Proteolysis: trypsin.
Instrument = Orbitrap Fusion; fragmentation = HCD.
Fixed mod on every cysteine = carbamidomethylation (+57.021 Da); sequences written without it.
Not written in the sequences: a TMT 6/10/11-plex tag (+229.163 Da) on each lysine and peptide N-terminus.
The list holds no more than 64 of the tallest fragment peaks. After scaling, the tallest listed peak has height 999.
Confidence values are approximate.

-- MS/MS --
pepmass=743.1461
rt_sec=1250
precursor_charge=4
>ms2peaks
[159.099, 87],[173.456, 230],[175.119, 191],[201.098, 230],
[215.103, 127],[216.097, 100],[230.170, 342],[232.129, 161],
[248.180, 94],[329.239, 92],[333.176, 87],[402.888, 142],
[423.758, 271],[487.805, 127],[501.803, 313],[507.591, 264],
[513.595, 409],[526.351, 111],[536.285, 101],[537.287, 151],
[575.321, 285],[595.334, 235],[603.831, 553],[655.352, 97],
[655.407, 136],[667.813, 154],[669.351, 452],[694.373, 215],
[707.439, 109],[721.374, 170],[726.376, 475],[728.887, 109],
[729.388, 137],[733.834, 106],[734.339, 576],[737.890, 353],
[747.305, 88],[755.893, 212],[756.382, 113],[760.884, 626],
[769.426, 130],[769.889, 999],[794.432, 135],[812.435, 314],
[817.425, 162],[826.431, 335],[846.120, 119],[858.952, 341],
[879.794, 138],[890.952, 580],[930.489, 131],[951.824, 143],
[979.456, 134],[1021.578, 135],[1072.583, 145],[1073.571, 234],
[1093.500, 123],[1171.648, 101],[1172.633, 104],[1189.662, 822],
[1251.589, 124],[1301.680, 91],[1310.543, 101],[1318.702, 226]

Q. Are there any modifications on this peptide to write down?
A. Yes. Mods: oxidation on M7.

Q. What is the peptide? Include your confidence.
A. SGKDGVM(ox)GMNSIEPAKETTTNV 99%

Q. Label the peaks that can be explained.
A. 769.889 b11++ | 1189.662 y9 | 760.884 b11-H2O++ | 890.952 b13++ | 603.831 b8++ | 726.376 b10++ | 669.351 b9++ | 230.170 tag ion | 826.431 b12++ | 812.435 b17+++ | 501.803 b6++ | 575.321 b7++ | 423.758 b4++ | 595.334 y9++ | 1318.702 y10 | 817.425 b12-H2O++ | 232.129 y2 | 879.794 b19+++ | 1021.578 y7 | 769.426 b16+++ | 215.103 y2-NH3 | 846.120 b18+++ | 526.351 internal PAK | 1172.633 y9-NH3 | 1171.648 y9-H2O | 216.097 internal TN | 1301.680 y10-NH3 | 333.176 y3

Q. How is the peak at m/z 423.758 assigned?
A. m/z: 423.758 | Ion: b4++ | Description: the first 4 residues (SGKD), charge 2+

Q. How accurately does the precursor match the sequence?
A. m/z calculated: 743.1436. Resulting error: +3.3 ppm.

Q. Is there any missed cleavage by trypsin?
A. The peptide has 2, after K3 and K16.